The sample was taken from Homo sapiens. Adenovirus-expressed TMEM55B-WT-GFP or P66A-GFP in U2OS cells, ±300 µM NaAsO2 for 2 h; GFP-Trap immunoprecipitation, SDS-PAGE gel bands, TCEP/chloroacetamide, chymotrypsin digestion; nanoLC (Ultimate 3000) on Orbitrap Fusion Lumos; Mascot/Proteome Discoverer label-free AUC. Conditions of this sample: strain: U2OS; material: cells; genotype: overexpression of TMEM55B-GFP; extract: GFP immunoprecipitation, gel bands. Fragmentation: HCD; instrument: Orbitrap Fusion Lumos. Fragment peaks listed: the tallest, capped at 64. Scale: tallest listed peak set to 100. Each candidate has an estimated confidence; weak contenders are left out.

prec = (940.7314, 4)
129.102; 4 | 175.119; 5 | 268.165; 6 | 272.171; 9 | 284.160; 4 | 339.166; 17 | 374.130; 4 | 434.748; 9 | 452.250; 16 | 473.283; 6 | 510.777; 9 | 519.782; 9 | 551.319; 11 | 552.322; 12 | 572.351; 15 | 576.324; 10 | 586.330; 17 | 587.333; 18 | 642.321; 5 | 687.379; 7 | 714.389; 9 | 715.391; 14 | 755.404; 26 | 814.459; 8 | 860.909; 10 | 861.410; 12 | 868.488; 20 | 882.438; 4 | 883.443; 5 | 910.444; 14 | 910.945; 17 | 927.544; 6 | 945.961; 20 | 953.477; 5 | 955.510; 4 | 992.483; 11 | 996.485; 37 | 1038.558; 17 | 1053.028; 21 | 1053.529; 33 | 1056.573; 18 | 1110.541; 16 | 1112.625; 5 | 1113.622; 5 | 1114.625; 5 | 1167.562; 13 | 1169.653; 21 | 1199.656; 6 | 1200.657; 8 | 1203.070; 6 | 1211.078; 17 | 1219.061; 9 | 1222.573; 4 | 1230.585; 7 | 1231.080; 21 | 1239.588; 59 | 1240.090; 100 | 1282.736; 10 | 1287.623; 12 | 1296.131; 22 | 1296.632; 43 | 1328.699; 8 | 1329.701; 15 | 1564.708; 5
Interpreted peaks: 175.119 = y1 +R | 473.283 = y4 +AQV | 572.351 = y5 +V | 687.379 = y6 +D | 992.483 = y9 +SSM | 1564.708 = y14 | 860.909 = y15^2 +R | 910.444 = y16^2 +V | 945.961 = y17^2 +A | 996.485 = y18^2 +T | 1053.028 = y19^2 +L | 1110.541 = y20^2 +D | 1167.562 = y21^2 +N | 1211.078 = y22^2 +S | 1239.588 = y23^2 +G | 1296.131 = y24^2 +L | 642.321 = b6 | 755.404 = b7 +I | 868.488 = b8 +I | 434.748 = b8^2 | 1056.573 = b10 +ST | 1169.653 = b11 +L | 1282.736 = b12 +L | 1230.585 = y23-H2O^2 | 1231.080 = y23-NH3^2 | 1287.623 = y24-NH3^2 | 1038.558 = b10-H2O | 519.782 = b10-H2O^2 | 576.324 = b11-H2O^2 | 374.130 = internal-GSND | 861.410 = y15^2 isotope | 910.945 = y16^2 isotope | 1053.529 = y19^2 isotope | 1240.090 = y23^2 isotope | 1296.632 = y24^2 isotope
Leading candidate: KVDQNGIISTLLGSNDLTAVRPLSC[Carbamidomethyl]DSSMDVAQVR (0.99)
Modifications: carbamidomethylation on C25; From protein: Teneurin-2 (TENM2, Q9NT68); Neutral mass: 3758.896 Da; Order not fixed by the main ion series: K1-G6, S9-T10, P22-D26, S27-M29, A32-V34